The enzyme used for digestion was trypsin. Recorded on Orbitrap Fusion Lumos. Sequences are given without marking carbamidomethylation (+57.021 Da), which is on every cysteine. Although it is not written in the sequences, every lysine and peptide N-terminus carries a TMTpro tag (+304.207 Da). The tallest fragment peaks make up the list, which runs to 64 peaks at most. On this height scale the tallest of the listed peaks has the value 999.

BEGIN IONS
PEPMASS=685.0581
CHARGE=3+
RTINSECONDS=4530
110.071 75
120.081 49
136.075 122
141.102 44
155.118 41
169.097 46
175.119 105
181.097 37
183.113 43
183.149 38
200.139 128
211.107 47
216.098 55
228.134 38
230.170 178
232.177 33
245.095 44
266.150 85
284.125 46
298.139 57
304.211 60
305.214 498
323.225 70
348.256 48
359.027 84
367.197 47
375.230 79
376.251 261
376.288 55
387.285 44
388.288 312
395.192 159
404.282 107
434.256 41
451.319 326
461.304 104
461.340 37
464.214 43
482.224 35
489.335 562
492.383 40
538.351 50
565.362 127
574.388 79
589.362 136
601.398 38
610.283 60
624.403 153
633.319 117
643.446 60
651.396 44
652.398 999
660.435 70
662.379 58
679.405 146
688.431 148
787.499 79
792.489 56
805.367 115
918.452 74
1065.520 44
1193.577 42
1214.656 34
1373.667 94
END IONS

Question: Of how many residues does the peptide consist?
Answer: A total of 13 residues.

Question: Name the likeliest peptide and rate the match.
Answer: {"ALYPPAESQLNNK": "very high"}

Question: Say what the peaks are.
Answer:
ion	m/z
immonium Y	136.075
int. PA-28	141.102
int. PA	169.097
int. LN-28	200.139
int. SQ	216.098
int. LN	228.134
int. PPA	266.150
int. PAE	298.139
cleaved tag	305.214
a1	348.256
b1	376.251
int. PPAE	395.192
y1	451.319
a2	461.340
int. PPAES	482.224
b2	489.335
y2	565.362
int. PPAESQ	610.283
a3	624.403
b3	652.398
y3-17	662.379
y3	679.405
y4	792.489

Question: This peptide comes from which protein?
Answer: Signal transducing adapter molecule 2 (Stam2, O88811), residues 190 to 202.

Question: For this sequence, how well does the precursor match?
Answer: The error is +1.2 ppm, given a calculated m/z of 685.0573.

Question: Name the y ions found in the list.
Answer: y1, y2, y3 and y4.

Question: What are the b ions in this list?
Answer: b1, b2 and b3.